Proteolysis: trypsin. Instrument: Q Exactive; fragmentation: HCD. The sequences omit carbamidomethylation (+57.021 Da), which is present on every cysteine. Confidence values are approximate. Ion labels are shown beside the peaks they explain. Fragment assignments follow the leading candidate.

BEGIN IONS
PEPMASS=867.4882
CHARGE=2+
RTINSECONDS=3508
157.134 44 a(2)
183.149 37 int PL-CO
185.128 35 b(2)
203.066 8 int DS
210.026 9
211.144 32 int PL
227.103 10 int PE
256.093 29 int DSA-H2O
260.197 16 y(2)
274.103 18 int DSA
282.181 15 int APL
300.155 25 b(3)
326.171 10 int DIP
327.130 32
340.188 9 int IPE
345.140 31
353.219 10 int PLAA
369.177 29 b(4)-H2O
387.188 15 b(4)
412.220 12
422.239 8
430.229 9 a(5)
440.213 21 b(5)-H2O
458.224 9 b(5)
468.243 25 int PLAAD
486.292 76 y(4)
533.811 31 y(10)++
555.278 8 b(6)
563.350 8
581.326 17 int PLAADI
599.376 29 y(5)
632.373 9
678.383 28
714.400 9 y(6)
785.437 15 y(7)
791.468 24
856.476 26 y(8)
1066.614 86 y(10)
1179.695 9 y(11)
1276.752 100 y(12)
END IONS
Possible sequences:
- AIDSAPLPLAADIPEIK (99%)
PTMs: none
Elemental formula: C79H132N18O25
Precursor neutral mass: 1732.962 Da
Order not shown by the fragments: A1-I2, P8-L9, P14-E15, I16-K17